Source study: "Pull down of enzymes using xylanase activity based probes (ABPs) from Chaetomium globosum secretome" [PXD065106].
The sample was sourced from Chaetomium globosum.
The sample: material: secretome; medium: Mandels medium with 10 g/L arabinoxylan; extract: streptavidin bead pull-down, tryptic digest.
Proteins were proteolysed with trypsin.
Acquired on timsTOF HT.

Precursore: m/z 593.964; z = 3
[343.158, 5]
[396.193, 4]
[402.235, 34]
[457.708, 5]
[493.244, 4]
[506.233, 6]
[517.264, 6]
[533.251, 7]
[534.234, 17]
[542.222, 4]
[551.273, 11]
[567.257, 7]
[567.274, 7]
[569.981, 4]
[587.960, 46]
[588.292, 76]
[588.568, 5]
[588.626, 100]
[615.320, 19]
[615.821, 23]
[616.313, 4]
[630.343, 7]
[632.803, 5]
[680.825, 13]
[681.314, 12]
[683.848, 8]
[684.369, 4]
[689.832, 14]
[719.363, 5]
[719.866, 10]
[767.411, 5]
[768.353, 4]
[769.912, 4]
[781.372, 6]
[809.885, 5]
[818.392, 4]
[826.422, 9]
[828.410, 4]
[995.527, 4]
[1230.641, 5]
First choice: QDVAHPHEVHLDPTGK
How sure: confident
Molecular formula: C77H118N24O25
Matched intensity: 83%
Cleavages seen: 10 of 15
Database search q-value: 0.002
Source protein: 6-phosphogluconolactonase (CHGG_09577, Q2GR27)
Protein positions: 126-141
Organism: Chaetomium globosum
Precursor neutral mass: 1778.870 Da
Cleavage: one end was not made by the enzyme
Assigned peaks:
343.16  b3
396.19  b4-H2O
402.24  y4
457.71  b8++
517.26  y5
533.25  b5-H2O
534.23  b5-NH3
567.26  b10-NH3++
587.96  precursor-H2O+++
588.29  precursor-NH3+++
588.63  precursor-NH3+++ 13C
615.32  y11++
615.82  y11++ 13C
630.34  y6
680.83  b12-H2O++
681.31  b12-NH3++
683.85  y12++
689.83  b12++
719.36  y13++
767.41  y7
768.35  b7-NH3
826.42  y15++
995.53  y9